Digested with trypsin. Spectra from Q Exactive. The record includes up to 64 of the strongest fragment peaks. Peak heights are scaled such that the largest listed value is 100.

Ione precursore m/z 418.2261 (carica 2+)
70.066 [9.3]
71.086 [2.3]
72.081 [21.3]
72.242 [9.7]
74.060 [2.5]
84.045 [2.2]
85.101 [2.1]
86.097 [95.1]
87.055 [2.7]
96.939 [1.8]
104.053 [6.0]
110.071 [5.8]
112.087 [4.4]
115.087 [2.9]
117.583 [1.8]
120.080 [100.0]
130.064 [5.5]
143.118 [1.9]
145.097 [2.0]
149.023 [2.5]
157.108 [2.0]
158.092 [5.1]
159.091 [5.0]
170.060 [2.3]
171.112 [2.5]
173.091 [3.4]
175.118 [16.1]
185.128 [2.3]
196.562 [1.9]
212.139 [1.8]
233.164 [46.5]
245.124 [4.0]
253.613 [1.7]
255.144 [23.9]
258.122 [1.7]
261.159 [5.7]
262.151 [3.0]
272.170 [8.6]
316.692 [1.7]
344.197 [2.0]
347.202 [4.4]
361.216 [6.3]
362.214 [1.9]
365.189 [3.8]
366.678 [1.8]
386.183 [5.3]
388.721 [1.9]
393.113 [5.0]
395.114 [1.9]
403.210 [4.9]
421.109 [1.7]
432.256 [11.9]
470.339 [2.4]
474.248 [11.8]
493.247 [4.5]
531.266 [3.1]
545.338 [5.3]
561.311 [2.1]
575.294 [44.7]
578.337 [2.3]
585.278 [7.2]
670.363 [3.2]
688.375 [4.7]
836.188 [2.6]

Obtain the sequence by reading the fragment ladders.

The precursor ion (m/z 418.2261, charge 2+) has a neutral mass of 834.438 Da.

The y series goes from the C-terminus, and its starting value is water plus a proton (19.018):
y1 175.118: +156.100 = R
y2 272.170: +97.052 = P
y3 403.210: +131.040 = M
y4 474.248: +71.038 = A
y5 575.294: +101.046 = T
y6 688.375: +113.081 = L/I
Mass difference, last y ion to MH+: 147.07 = F

The match is FLTAMPR (calculated mass 834.442 Da). The mass differences alone cannot distinguish L from I.

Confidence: very high, 99%
Annotation:
70.07 imm P
74.06 imm T
86.10 imm L/I
104.05 imm M
112.09 imm R-NH3
120.08 imm F
145.10 TA-CO internal
157.11 y1-H2O
158.09 y1-NH3
173.09 TA internal
175.12 y1
233.16 a2
255.14 y2-NH3
261.16 b2
272.17 y2
344.20 b3-H2O
386.18 y3-NH3
403.21 y3
474.25 y4
575.29 y5
670.36 y6-H2O
688.38 y6